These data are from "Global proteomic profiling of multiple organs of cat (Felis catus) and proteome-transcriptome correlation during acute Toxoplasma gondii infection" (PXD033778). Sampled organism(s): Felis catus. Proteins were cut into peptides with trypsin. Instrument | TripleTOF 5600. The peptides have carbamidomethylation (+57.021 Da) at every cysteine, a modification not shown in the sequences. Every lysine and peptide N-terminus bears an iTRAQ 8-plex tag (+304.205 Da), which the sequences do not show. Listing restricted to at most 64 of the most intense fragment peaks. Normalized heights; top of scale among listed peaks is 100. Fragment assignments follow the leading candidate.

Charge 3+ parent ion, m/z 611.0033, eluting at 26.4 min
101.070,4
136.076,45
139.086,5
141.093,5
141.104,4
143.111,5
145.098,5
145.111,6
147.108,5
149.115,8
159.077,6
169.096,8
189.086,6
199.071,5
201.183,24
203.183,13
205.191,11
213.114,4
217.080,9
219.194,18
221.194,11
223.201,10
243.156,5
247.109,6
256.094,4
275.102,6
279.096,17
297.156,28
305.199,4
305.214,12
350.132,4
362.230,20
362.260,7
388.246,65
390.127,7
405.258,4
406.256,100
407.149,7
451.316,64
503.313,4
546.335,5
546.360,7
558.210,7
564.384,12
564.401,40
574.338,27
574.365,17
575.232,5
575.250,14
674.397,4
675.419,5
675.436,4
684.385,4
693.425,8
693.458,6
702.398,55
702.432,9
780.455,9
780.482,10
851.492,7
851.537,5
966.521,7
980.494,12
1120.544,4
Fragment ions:
451.316  y1 +K
564.401  y2 +L
693.458  y3 +E
780.482  y4 +S
406.256  b1 +T
503.313  b2 +P
702.398  b4 +AQ
980.494  b6 +YD
675.436  y3-H2O
684.385  b4-H2O
1120.544  b8-H2O
546.360  a3
159.077  int. AS
169.096  int. PA
189.086  int. SE-CO
199.071  int. SE-H2O
217.080  int. SE
279.096  int. YD
297.156  int. PAQ
350.132  int. YDA
101.070  immonium Q
136.076  immonium Y
305.214  tag ion
Assignment: TPAQYDASELK (0.99)
Calculated monoisotopic mass: 1829.9985 Da; Intensity explained: 53%; Source protein: Annexin (ANXA2, A0ABI8A2I2); Location: 133-143; Precursor neutral mass: 1829.988 Da